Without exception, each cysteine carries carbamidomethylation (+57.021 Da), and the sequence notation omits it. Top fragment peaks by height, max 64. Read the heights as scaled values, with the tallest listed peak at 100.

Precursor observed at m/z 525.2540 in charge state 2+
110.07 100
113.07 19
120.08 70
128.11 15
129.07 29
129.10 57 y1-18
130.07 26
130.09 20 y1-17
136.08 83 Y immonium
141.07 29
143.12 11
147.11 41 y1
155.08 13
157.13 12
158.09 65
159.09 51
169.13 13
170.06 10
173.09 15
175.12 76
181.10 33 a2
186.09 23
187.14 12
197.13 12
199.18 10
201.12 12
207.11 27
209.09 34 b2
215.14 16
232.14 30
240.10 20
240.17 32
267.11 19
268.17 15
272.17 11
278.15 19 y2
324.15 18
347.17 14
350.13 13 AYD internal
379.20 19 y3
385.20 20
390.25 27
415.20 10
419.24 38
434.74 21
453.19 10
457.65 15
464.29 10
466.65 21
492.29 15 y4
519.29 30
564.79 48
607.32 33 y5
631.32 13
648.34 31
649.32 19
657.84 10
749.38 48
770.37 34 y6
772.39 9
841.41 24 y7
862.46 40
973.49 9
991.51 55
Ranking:
1. [Gln->pyro-Glu]-QPAYDLTMK: 0.99
Mods: cyclisation to pyroglutamate on the N-terminus
Error: +3.3 ppm
Share of listed intensity explained: 24%
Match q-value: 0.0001
Neutral mass: 1048.493 Da

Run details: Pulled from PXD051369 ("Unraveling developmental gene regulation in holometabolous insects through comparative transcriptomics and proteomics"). Biological source: Bombyx mori. Recorded for this sample: material: whole animal; time: pupa, day 3 post-pupation; stage: pupa. Cleavage enzyme: trypsin. MS/MS on Orbitrap Exploris 480, fragmentation by HCD.